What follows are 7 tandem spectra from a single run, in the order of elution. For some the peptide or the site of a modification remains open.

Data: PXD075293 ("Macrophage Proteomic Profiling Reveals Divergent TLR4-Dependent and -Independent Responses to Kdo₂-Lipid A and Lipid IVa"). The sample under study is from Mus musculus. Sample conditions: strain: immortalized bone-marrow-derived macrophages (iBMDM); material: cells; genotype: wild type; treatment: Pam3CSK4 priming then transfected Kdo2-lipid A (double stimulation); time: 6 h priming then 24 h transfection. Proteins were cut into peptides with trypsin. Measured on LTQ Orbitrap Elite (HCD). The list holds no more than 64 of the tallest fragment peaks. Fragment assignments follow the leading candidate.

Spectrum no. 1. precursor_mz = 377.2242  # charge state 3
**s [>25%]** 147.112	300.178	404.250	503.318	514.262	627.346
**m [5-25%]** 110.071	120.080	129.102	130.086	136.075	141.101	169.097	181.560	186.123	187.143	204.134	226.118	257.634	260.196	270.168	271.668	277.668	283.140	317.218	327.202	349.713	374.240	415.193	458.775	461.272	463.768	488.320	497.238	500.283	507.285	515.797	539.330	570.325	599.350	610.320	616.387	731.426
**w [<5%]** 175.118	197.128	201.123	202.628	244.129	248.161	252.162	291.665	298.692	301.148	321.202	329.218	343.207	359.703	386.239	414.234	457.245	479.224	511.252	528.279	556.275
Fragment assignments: 129.102 (y1-H2O), 130.086 (y1-NH3), 147.112 (y1), 186.123 (a2), 202.628 (y4 2+), 226.118 (int VSG-H2O), 244.129 (int VSG), 252.162 (y5 2+), 257.634 (b4 2+), 260.196 (y2), 301.148 (int K(cam)D), 317.218 (y3), 386.239 (y4-H2O), 404.250 (y4), 414.234 (int K(cam)DI), 415.193 (int NK(cam)D), 458.775 (y8 2+), 497.238 (b4-NH3), 503.318 (y5), 507.285 (y9-NH3 2+), 514.262 (b4), 515.797 (y9 2+), 528.279 (int NK(cam)DI), 599.350 (a5), 610.320 (b5-NH3), 627.346 (b5), 731.426 (y7)
Sequence: VNK(cam)DIVSGLK, 0.65; alternatively anything else, 0.35
Precursor neutral mass: 1128.651 Da

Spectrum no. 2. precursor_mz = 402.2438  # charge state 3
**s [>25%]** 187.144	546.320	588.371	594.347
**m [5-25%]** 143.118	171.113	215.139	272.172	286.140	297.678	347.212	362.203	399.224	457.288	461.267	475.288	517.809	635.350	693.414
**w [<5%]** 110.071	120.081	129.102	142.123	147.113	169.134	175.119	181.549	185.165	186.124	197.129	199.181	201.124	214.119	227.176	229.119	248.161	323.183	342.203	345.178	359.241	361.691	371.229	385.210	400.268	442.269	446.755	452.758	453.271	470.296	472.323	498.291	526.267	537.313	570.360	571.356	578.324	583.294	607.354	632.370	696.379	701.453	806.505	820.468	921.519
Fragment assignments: 110.071 (imm(H)), 143.118 (a2), 171.113 (b2), 175.119 (y1), 186.124 (int GK), 201.124 (int LD-CO), 229.119 (int LD), 272.172 (y2), 286.140 (int GLD), 297.678 (y5 2+), 323.183 (int HGK), 342.203 (int LDL), 347.212 (y6 2+), 371.229 (a4), 399.224 (b4), 400.268 (y3), 452.758 (y8-NH3 2+), 457.288 (y4), 461.267 (y8 2+), 517.809 (y9 2+), 537.313 (y10-H2O 2+), 546.320 (y10 2+), 594.347 (y5), 693.414 (y6), 806.505 (y7), 921.519 (y8)
Sequence: IGLDLVHGKPR, 0.99
Molecular formula: C54H93N17O14
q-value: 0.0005
Organism: Mus musculus
Precursor neutral mass: 1203.710 Da
Peptide ends: one end was not made by the enzyme
Order taken from the database: none

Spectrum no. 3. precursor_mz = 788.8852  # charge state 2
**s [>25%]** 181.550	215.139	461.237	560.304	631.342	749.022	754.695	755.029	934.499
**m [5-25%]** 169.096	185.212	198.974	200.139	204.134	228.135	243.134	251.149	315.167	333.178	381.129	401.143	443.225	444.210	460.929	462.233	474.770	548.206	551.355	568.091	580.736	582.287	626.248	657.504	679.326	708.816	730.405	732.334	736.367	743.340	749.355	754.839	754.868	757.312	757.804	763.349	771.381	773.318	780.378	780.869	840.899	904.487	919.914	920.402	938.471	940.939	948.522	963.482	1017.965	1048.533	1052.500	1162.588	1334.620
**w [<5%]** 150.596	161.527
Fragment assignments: 204.134 (y1), 215.139 (a2), 228.135 (int GVA), 243.134 (b2), 315.167 (y2-H2O), 333.178 (y2), 401.143 (int DGNN), 443.225 (y3-H2O), 444.210 (y3-NH3), 461.237 (y3), 560.304 (y4), 626.248 (b6-NH3), 631.342 (y5), 730.405 (y6), 732.334 (y13 2+), 773.318 (b7-NH3), 780.378 (prec-NH3 2+), 934.499 (y8), 1048.533 (y9), 1162.588 (y10), 1334.620 (y12)
Sequence: IEDGNNFGVAVQEK(cam), 0.65; alternatively IEDGNNFGVAVQE(cam)K, 0.05; alternatively anything else, 0.30
Same sequence; the site is what is uncertain.
Precursor neutral mass: 1575.756 Da

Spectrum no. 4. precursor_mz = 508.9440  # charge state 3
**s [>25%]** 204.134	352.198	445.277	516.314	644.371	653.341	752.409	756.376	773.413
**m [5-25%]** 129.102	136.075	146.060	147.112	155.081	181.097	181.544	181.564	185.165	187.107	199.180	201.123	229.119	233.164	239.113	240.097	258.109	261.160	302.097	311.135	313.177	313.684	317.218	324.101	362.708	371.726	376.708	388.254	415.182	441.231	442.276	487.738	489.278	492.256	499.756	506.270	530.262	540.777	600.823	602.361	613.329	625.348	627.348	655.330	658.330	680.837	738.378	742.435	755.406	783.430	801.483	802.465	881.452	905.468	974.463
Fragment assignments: none
Sequence: unidentified
Precursor neutral mass: 1523.810 Da

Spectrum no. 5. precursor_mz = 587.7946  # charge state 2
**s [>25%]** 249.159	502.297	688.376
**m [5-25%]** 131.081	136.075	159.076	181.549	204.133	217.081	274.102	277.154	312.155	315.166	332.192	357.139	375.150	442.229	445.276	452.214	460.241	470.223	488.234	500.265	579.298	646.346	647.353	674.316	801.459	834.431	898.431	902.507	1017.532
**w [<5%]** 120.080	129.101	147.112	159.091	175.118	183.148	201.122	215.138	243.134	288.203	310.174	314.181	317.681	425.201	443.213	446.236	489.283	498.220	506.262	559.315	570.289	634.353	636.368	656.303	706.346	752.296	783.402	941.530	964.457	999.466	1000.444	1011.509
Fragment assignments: 129.101 (y1-H2O), 136.075 (imm(Y)), 147.112 (y1), 249.159 (a2), 277.154 (b2), 310.174 (y2), 506.262 (y8 2+), 636.368 (y5), 783.402 (y6), 834.431 (y7-CH4SO), 898.431 (y7), 1011.509 (y8)
Sequence: YLDM(ox)LNVYK, 0.90
Molecular formula: C54H83N11O16S
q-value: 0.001
Organism: Mus musculus
Precursor neutral mass: 1173.575 Da
Peptide ends: one end was not made by the enzyme
Order taken from the database: L5-V7

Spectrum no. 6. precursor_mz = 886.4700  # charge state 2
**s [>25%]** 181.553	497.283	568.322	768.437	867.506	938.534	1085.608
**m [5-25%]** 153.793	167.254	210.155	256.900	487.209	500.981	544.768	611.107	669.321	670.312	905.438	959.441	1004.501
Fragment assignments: 487.209 (b5), 497.283 (y5), 568.322 (y6), 669.321 (b7-H2O), 768.437 (y8), 867.506 (y9), 905.438 (b9), 938.534 (y10), 1004.501 (b10), 1085.608 (y11)
Sequence: (cam)-SSGPTSLFAVTVAPPGAR, 0.35; alternatively anything else, 0.65
Precursor neutral mass: 1770.925 Da

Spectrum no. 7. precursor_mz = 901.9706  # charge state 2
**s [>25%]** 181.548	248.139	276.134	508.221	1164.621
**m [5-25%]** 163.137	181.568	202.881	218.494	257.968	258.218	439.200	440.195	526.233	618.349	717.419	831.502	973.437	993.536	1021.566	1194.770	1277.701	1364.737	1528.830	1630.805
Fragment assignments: 248.139 (a2), 276.134 (b2), 439.200 (b3), 508.221 (b4-H2O), 526.233 (b4), 618.349 (y6), 717.419 (y7), 973.437 (b8), 1164.621 (y11), 1277.701 (y12), 1364.737 (y13)
Sequence: (cam)-AFYSLGNYLVASEIAK, 0.35; alternatively anything else, 0.65
Precursor neutral mass: 1801.927 Da